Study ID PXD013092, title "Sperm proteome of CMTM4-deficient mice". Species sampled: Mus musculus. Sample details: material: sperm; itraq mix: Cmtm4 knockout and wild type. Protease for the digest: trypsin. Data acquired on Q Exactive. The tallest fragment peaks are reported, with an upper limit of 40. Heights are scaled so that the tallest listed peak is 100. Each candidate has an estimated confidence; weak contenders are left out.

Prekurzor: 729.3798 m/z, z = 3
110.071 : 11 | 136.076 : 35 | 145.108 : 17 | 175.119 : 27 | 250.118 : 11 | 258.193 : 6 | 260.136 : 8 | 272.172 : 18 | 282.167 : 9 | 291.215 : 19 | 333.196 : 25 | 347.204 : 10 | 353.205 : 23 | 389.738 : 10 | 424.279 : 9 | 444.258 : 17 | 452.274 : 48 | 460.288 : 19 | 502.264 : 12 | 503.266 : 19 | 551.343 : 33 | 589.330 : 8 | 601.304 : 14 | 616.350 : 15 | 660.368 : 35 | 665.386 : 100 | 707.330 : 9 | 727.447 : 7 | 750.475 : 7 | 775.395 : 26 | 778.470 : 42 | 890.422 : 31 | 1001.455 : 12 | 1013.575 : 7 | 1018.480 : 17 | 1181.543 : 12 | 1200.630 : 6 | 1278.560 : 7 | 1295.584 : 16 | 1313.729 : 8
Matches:
1) (+144.10)-HAVVNLINYQDDAELATR: 0.99
Mods: an iTRAQ 4-plex tag on the N-terminus
Molecular formula: C92[13C]3H152N27[15N]O31
Mass error: -3.4 ppm
Bonds covered: 16 of 17
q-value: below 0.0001
Protein: Catenin beta-1 (Ctnnb1, Q02248)
Location: 134-151
Species: Mus musculus
Residues whose order the peaks leave open: A16-T17
Peak identities: imm. H (110.07) | imm. Y (136.08) | cleaved tag (145.11) | y1 (175.12) | b1 (282.17) | b5(2+) (333.20) | y3 (347.20) | b2 (353.21) | b6(2+) (389.74) | a3 (424.28) | b3 (452.27) | y4 (460.29) | b4 (551.34) | y5 (589.33) | y6 (660.37) | b5 (665.39) | a6 (750.48) | y7 (775.40) | b6 (778.47) | y8 (890.42) | y9-NH3 (1001.46) | y9 (1018.48) | y10 (1181.54) | y11-NH3 (1278.56) | y11 (1295.58)